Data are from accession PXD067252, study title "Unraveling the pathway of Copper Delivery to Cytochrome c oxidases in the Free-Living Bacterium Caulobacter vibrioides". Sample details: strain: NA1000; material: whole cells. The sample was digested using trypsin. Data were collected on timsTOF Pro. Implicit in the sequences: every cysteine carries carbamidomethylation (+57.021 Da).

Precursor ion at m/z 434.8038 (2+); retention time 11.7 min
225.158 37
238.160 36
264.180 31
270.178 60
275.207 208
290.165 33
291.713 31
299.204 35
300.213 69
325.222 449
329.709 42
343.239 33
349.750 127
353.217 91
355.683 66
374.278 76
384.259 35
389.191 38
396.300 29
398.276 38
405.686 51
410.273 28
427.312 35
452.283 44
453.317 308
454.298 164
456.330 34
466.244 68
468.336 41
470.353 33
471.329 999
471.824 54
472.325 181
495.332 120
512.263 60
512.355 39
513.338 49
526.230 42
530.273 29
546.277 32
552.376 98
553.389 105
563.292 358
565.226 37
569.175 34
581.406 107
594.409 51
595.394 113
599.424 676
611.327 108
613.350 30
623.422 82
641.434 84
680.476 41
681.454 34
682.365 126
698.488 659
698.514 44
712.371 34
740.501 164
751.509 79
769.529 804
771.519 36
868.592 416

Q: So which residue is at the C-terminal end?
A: Lysine, K.

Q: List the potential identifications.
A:
1. VAVKPVKK, probability 99%

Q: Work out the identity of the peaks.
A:
- b3, 270.178
- y2, 275.207
- y5 2+, 300.213
- int. VKP, 325.222
- y6 2+, 349.750
- y3, 374.278
- b4, 398.276
- y4-H2O, 453.317
- y4-NH3, 454.298
- y4, 471.329
- b5, 495.332
- b6, 594.409
- y5, 599.424
- y6-NH3, 681.454
- y6, 698.488
- y7, 769.529
- parent, 868.592

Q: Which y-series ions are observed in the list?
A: y2, y3, y4, y5, y6 and y7.